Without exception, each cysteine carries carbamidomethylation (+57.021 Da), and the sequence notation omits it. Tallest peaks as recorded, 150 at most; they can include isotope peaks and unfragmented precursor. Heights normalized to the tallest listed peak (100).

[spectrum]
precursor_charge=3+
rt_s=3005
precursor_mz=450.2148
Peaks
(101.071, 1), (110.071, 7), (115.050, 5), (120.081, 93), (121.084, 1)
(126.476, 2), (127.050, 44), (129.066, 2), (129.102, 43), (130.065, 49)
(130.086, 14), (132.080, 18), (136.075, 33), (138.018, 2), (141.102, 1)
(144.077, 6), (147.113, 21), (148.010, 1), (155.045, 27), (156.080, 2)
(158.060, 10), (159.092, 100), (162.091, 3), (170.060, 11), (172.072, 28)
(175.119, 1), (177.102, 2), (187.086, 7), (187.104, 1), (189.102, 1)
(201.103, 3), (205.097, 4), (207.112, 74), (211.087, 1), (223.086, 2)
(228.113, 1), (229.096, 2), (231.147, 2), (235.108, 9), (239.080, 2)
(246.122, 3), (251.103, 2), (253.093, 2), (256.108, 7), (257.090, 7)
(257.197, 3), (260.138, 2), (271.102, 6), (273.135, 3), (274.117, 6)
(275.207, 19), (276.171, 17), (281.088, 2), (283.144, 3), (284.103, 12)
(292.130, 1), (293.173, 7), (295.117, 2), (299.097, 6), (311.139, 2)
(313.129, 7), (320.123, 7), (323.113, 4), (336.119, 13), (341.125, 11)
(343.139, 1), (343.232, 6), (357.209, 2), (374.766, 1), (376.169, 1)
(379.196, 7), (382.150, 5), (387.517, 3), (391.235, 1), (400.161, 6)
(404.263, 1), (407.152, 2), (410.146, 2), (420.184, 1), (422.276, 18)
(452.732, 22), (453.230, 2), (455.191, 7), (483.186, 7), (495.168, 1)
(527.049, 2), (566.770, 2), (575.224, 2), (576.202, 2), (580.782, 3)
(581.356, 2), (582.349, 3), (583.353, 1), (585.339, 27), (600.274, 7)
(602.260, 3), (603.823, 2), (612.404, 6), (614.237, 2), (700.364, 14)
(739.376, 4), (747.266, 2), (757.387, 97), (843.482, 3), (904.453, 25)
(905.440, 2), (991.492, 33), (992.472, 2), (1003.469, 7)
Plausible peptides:
  GNWSFGDYFKK - 99%
Modifications: none; Chemical formula: C65H85N15O17; Theoretical neutral mass: 1347.6248 Da; Error: -1.6 ppm; Intensity explained: 71%; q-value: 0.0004; From protein: Alanine--tRNA ligase (ALA1, A0A8S8ZG11); Location: 245-255; Species: Sordaria macrospora; Measured neutral mass: 1347.623 Da; Termini: one end was not made by the enzyme
Interpreted peaks: 120.08: imm(F), 121.08: imm(F) M+1, 129.10: y(1)-H2O, 130.09: y(1)-NH3, 136.08: imm(Y), 144.08: a(2), 147.11: y(1), 155.05: b(2)-NH3, 159.09: imm(W), 172.07: b(2), 177.10: FG-CO internal, 205.10: FG internal, 207.11: SF-CO internal, 235.11: SF internal, 246.12: WS-CO internal, 256.11: WS-H2O internal, 257.20: y(2)-H2O, 274.12: WS internal, 275.21: y(2), 276.17: FK internal, 283.14: YF-CO internal, 292.13: SFG internal, 293.17: y(4)^2+, 311.14: YF internal, 320.12: FGD internal, 336.12: GDY internal, 341.13: b(3)-NH3, 379.20: y(6)^2+, 404.26: y(3)-H2O, 422.28: y(3), 452.73: y(7)^2+, 453.23: y(7)^2+ M+1, 483.19: FGDY internal, 575.22: b(5)-NH3, 585.34: y(4), 700.36: y(5), 739.38: y(6)-H2O, 747.27: b(7)-NH3, 757.39: y(6), 904.45: y(7), 991.49: y(8)

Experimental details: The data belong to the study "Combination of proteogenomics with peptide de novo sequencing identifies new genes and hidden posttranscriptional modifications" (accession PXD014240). The sample originates from Sordaria macrospora. Recorded for this sample: strain: R19027 (wild type); genotype: wild type; genome: PRJNA391581; material: mycelium; time: 7 days; medium: BMM liquid medium; method: trypsin digestion, pH 8. Enzyme used for proteolysis: trypsin.